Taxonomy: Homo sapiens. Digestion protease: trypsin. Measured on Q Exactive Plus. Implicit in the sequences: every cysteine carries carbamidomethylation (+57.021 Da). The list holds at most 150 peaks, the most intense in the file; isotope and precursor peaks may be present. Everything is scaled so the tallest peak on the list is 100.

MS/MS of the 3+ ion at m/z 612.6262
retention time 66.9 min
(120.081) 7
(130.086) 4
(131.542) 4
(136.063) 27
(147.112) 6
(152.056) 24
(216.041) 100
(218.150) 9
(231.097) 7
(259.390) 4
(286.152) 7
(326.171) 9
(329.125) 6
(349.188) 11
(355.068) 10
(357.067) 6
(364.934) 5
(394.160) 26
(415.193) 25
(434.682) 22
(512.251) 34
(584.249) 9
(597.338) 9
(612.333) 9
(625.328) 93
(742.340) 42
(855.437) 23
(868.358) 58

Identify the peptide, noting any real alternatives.
1. REEPIY(+79.97)IITEYMAK, 0.99

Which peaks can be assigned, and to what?
y1-17 at 130.086; y1 at 147.112; imm(Y(ph)) at 216.041; y2 at 218.150; internal TE at 231.097; b2 at 286.152; y3 at 349.188; internal TEY at 394.160; b3 at 415.193; b6^2 at 434.682; b4 at 512.251; a5 at 597.338; b5 at 625.328; y6 at 742.340; y7 at 855.437; b6 at 868.358